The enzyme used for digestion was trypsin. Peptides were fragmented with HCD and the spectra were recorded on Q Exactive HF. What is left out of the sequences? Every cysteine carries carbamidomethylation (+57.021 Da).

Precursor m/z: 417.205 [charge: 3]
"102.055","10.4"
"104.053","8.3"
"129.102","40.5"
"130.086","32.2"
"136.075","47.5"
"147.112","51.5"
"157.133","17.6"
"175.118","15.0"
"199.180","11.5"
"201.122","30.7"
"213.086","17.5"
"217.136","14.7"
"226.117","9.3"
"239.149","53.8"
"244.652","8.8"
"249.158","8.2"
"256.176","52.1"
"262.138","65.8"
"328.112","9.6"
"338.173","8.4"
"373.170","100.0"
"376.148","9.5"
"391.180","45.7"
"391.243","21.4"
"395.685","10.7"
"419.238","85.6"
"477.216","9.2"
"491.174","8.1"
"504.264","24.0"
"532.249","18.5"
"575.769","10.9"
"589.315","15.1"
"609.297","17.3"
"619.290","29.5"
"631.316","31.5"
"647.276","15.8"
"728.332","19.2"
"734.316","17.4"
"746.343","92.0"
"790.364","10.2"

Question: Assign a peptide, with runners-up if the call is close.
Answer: VRYPDDIEDK
Estimated confidence: 99%

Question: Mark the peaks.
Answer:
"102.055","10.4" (immonium E)
"104.053","8.3" (?)
"129.102","40.5" (y1-18)
"130.086","32.2" (y1-17)
"136.075","47.5" (immonium Y)
"147.112","51.5" (y1)
"157.133","17.6" (?)
"175.118","15.0" (?)
"199.180","11.5" (?)
"201.122","30.7" (?)
"213.086","17.5" (PD internal)
"217.136","14.7" (?)
"226.117","9.3" (?)
"239.149","53.8" (b2-17)
"244.652","8.8" (?)
"249.158","8.2" (?)
"256.176","52.1" (b2)
"262.138","65.8" (y2)
"328.112","9.6" (PDD internal)
"338.173","8.4" (?)
"373.170","100.0" (y3-18)
"376.148","9.5" (YPD internal)
"391.180","45.7" (y3)
"391.243","21.4" (a3)
"395.685","10.7" (?)
"419.238","85.6" (b3)
"477.216","9.2" (?)
"491.174","8.1" (YPDD internal)
"504.264","24.0" (y4)
"532.249","18.5" (RYPD internal)
"575.769","10.9" (y9^2)
"589.315","15.1" (?)
"609.297","17.3" (?)
"619.290","29.5" (y5)
"631.316","31.5" (b5)
"647.276","15.8" (?)
"728.332","19.2" (b6-18)
"734.316","17.4" (y6)
"746.343","92.0" (b6)
"790.364","10.2" (?)